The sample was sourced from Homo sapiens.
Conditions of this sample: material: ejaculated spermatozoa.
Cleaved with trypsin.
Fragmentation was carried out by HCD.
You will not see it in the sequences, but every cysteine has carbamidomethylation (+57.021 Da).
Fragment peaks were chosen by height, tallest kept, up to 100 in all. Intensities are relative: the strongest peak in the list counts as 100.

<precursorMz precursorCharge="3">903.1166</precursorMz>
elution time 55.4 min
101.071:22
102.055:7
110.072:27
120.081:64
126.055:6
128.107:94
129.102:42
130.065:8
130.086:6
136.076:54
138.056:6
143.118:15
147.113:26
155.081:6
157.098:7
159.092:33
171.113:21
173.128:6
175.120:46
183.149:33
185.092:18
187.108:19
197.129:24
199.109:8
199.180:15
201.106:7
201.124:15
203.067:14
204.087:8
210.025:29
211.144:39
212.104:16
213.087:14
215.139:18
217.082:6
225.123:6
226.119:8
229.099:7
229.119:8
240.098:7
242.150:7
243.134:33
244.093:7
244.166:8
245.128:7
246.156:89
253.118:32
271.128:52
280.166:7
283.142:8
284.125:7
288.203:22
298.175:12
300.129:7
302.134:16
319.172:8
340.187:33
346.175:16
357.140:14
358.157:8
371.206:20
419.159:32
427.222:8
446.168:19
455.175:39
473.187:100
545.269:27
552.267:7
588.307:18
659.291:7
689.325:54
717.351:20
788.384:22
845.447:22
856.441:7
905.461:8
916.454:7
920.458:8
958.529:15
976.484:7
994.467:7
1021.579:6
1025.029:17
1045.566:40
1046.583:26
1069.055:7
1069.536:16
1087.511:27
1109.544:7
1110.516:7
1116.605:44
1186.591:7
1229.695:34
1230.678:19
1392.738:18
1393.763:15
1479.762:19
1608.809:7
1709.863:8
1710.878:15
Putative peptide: (ac)-LDSDVSPLETESYLASLKENIDAR, 99%
PTMs: acetylation on the N-terminus | Molecular formula: C116H187N29O45 | Calculated mass: 2706.3236 Da | Mass error: +1.6 ppm | Intensity explained: 55% | Backbone bonds with an ion: 18 of 23 | From protein: Ropporin-1-like protein (ROPN1L, Q96C74) | Protein positions: 178-201 | Species: Homo sapiens | Neutral mass: 2706.328 Da
Identified fragments: {"y1": 175.120, "y2": 246.156, "y5": 588.307, "y6": 717.351, "y7": 845.447, "y8": 958.529, "y9": 1045.566, "y10": 1116.605, "y11": 1229.695, "y12": 1392.738, "y13": 1479.762, "y14": 1608.809, "y15": 1709.863, "y17²⁺": 976.484, "y18²⁺": 1025.029, "b2": 271.128, "b3": 358.157, "b4": 473.187, "b6": 659.291, "y20-NH3²⁺": 1109.544, "b2-H2O": 253.118, "b4-H2O": 455.175, "a1": 128.107, "a2": 243.134, "int(SP-CO)": 157.098, "int(SL-CO)": 173.128, "int(PL-CO)": 183.149, "int(SP)": 185.092, "int(VS)": 187.108, "int(SL)": 201.124, "int(DS)": 203.067, "int(PL)": 211.144, "int(ES)": 217.082, "int(ID)": 229.119, "int(EN)": 244.093, "int(SPL-H2O)": 280.166, "int(SDV-H2O)": 284.125, "int(SPL)": 298.175, "int(SDV)": 302.134, "int(PLE)": 340.187, "immonium E": 102.055, "immonium Y": 136.076, "y15+i": 1710.878}